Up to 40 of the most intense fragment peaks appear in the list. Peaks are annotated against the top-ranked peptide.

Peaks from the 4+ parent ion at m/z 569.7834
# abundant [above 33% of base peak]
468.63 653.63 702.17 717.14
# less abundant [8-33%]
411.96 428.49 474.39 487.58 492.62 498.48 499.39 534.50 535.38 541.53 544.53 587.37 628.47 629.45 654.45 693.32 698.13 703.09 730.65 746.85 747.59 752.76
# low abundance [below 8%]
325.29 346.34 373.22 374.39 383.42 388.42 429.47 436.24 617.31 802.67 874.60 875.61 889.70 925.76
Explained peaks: 428.49 y4 | 499.39 y5 | 628.47 y6 | 383.42 y7^2 | 411.96 y8^2 | 653.63 y13^2 | 436.24 y13^3 | 702.17 y14^2 | 468.63 y14^3 | 752.76 y15^2 | 717.14 y21^3 | 587.37 b6 | 874.60 b8 | 889.70 b17^2 | 747.59 b15-18^2 or y7-18 | 875.61 b8 13C
Peptide call: KASGDKE[+57.0215]TPPAEGEGHEAPIAK
P(correct): 30%
Other candidates: [+57.0215]-KASGDKETPPAEGEGHEAPIAK, probability 10%; KASGD[+57.0215]KETPPAEGEGHEAPIAK, probability 10%; K[+57.0215]ASGDKETPPAEGEGHEAPIAK, probability 5%
The fragments leave the site open.
Neutral mass: 2275.104 Da

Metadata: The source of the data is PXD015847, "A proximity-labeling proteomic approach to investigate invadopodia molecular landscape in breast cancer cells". Organism: Homo sapiens. Conditions of this sample: strain: MDA-MB-231; material: cells; extract: avidin pulldown of biotinylated proteins. Digested with trypsin. Tandem mass spectra were obtained on LTQ Orbitrap Velos. MS2 resolution: low (0.5 m/z tolerance).